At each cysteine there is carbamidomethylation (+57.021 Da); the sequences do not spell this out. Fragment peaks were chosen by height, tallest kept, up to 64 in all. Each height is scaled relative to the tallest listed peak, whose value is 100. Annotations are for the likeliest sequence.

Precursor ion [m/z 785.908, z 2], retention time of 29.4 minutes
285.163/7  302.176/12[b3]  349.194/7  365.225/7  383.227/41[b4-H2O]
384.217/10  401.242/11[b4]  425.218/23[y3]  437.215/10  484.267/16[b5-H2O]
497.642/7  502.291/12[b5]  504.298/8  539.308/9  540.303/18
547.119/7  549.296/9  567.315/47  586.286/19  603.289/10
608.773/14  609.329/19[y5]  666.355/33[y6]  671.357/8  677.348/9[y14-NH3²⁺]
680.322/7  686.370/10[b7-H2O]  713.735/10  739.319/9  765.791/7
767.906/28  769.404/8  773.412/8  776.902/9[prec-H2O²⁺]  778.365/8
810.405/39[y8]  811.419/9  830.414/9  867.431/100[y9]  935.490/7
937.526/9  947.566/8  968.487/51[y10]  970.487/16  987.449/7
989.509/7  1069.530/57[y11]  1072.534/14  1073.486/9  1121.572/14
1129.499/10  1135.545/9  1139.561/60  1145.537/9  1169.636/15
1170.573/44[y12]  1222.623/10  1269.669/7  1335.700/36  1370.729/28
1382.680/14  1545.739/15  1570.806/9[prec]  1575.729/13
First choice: SITVTTTGGSGALSYR
Estimated confidence: near certain
Mods: none | Molecular formula: C66H111N19O25 | Bond coverage: 9 of 15 | Source protein: SprB (sprB, A1E5U5) | Measured neutral mass: 1569.801 Da | Specificity: one end was not made by the enzyme | Residues whose order the peaks leave open: S1-T3, G9-S10, A12-L13, S14-R16

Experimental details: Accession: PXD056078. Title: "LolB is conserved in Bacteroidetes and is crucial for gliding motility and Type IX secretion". Species of origin: Flavobacterium johnsoniae. Protease used: trypsin. MS/MS acquired on timsTOF Pro.